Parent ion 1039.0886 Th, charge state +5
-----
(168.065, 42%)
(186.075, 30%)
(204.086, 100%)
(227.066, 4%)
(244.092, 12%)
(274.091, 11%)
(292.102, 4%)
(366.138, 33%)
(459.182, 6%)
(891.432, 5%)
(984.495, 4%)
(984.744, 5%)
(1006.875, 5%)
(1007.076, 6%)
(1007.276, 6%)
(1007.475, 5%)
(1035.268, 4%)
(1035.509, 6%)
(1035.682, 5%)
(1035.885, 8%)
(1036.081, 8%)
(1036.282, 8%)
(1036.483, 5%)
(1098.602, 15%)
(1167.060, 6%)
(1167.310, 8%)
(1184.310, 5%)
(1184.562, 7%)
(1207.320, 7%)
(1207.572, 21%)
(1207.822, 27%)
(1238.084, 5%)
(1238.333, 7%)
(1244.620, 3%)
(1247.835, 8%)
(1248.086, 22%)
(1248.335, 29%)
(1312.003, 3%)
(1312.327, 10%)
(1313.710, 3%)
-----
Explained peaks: no ion series assigned
Match: not identified

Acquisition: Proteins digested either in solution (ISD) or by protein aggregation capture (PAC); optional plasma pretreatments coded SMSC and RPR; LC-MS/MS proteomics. The protease used was trypsin. How were the ions fragmented? By HCD.